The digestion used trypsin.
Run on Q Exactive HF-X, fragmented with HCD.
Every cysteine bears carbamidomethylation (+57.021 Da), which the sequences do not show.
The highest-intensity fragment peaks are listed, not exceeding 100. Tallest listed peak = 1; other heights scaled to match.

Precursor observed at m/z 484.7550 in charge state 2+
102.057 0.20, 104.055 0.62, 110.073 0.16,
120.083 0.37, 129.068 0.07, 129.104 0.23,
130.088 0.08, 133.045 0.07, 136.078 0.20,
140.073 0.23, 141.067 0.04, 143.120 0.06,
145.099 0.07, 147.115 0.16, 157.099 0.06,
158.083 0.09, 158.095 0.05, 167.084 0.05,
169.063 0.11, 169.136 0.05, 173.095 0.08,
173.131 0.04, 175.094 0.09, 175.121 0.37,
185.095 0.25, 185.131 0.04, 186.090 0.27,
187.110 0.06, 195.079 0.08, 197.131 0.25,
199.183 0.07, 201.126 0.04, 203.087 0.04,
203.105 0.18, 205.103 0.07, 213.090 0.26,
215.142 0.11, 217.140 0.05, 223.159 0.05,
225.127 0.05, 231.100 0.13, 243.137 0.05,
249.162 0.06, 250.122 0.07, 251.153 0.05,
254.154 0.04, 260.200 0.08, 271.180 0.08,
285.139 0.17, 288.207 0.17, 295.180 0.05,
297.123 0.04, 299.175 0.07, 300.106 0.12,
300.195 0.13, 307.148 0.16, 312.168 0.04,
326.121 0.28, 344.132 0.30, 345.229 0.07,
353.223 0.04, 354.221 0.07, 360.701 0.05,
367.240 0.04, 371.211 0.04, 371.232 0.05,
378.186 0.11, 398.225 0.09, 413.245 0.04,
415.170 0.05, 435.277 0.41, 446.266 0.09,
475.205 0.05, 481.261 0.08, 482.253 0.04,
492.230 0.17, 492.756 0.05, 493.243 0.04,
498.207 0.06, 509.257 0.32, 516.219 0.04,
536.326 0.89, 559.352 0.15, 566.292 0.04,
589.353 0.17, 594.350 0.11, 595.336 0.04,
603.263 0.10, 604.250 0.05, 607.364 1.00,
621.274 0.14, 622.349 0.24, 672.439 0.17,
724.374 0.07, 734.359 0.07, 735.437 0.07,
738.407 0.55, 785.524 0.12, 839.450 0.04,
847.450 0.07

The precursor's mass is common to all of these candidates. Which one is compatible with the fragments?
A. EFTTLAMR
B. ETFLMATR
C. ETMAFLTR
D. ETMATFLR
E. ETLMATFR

Option D: ETMATFLR. Matched b and y fragment ions: 2 for A, 4 for B, 6 for C, 8 for D and 4 for E.

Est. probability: 0.99
Annotation: 102.06 (a1), 104.06 (M immonium), 120.08 (F immonium), 145.10 (internal AT-CO), 158.10 (y1-NH3), 173.10 (internal AT), 175.09 (internal MA-CO), 175.12 (y1), 203.09 (internal MA), 203.11 (a2), 213.09 (b2-H2O), 231.10 (b2), 271.18 (y2-NH3), 288.21 (y2), 295.18 (y5-H2O++), 344.13 (b3-H2O), 360.70 (y6-H2O++), 415.17 (b4-H2O), 435.28 (y3), 516.22 (b5-H2O), 536.33 (y4), 589.35 (y5-H2O), 607.36 (y5), 738.41 (y6), 839.45 (y7)